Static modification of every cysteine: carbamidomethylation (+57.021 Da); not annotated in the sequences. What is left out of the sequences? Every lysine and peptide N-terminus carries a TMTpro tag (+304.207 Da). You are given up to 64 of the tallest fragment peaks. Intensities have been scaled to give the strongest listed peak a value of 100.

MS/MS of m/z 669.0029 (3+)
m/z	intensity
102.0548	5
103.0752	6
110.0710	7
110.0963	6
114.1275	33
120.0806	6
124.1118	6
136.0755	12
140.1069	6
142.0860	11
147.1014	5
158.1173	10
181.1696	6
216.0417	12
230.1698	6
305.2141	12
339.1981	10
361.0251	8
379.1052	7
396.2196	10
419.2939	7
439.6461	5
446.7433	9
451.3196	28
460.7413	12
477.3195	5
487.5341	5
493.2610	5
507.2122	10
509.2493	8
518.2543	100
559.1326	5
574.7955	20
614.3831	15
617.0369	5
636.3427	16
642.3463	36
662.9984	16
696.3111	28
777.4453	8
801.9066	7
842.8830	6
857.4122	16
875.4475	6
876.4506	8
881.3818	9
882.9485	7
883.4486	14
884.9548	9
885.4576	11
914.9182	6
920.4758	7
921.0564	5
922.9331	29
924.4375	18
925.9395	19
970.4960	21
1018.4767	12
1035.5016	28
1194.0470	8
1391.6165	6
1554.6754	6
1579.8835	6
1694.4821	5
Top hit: RSENEDIY[Phospho]YK
Certainty: 0.99
Could also be: -
Calculated mass: 2003.9851 Da; Error: +0.9 ppm; Matched intensity: 50%; Source protein: Adhesion G protein-coupled receptor L2 (ADGRL2, O95490); Position in protein: 1399-1408; Order taken from the database: R1-E3
Explained peaks:
102.0548: Imm-E
136.0755: Imm-Y
216.0417: Imm-Y(ph)
305.2141: tag ion
339.1981: b3++
396.2196: b4++
451.3196: y1+
460.7413: b5++
509.2493: b6-H2O++
518.2543: b6++
574.7955: b7++
614.3831: y2+
636.3427: parent-H3PO4+++
662.9984: parent-H2O+++
696.3111: b8++
857.4122: y3+
920.4758: b5+
970.4960: y4+
1018.4767: b6-NH3+
1035.5016: b6+
1391.6165: b8+
1554.6754: b9+

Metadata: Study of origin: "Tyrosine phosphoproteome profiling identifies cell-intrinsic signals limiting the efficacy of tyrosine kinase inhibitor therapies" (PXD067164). The sample comes from Homo sapiens. Proteins were subjected to digestion with trypsin. Instrument: Orbitrap Exploris 480 (fragmentation by HCD).